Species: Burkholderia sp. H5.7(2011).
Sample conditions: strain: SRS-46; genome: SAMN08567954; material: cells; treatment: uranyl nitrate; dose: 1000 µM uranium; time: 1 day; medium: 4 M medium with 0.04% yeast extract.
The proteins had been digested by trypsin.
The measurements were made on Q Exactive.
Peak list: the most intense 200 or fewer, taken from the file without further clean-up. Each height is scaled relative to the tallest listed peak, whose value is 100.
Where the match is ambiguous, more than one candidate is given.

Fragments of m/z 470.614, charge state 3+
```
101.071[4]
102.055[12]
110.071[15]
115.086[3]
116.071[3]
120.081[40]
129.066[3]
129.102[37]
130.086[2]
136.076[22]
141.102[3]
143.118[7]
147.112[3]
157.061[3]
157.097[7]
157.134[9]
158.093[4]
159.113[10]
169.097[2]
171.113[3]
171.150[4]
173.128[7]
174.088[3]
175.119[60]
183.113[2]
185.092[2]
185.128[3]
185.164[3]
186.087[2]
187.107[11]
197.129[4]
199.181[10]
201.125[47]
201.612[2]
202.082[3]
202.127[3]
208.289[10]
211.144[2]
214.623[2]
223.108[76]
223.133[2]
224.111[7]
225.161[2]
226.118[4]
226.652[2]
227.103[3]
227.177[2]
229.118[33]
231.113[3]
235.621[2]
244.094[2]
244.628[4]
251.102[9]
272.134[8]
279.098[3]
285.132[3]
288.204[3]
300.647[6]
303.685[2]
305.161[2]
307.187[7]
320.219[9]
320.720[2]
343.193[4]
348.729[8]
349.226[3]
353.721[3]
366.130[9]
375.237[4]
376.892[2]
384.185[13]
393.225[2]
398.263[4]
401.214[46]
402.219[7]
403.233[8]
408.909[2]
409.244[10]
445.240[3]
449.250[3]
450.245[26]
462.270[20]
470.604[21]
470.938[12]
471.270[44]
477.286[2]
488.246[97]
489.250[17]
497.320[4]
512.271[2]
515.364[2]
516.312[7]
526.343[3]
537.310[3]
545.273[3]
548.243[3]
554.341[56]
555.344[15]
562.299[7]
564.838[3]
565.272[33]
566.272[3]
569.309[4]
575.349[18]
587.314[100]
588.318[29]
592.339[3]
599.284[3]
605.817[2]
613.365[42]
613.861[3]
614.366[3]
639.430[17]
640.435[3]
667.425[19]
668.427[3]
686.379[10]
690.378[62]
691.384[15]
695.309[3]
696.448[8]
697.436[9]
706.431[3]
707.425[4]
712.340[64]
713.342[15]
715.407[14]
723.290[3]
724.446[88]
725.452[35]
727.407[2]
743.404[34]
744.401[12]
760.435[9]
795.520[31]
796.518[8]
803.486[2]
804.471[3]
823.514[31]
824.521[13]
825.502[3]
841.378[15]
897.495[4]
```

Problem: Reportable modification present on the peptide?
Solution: Negative.

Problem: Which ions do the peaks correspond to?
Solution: 175.119 -> y1 +R, 401.214 -> y3 +PE, 488.246 -> y4 +S, 244.628 -> y4 2+, 587.314 -> y5 +V, 686.379 -> y6 +V, 743.404 -> y7 +G, 497.320 -> b4, 554.341 -> b5 +G, 667.425 -> b6 +I, 724.446 -> b7 +G, 823.514 -> b8 +V, 158.093 -> y1-NH3, 384.185 -> y3-NH3, 235.621 -> y4-H2O 2+, 569.309 -> y5-H2O, 537.310 -> b5-NH3, 706.431 -> b7-H2O, 707.425 -> b7-NH3, 353.721 -> b7-H2O 2+, 101.071 -> a1, 526.343 -> a5, 639.430 -> a6, 696.448 -> a7, 795.520 -> a8, 102.055 -> imm E, 402.219 -> y3 isotope, 489.250 -> y4 isotope, 555.344 -> b5 isotope, 588.318 -> y5 isotope, 640.435 -> a6 isotope, 668.427 -> b6 isotope, 725.452 -> b7 isotope, 744.401 -> y7 isotope, 796.518 -> a8 isotope, 824.521 -> b8 isotope

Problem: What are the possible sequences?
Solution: QRLVGIGVVSPER [very high]
Probable co-eluting peptide: SYDLSSLR/2 at m/z 470.74, with 251.102 -> b2, 288.204 -> y2, 366.130 -> b3, 375.237 -> y3, 462.270 -> y4, 575.349 -> y5, 690.378 -> y6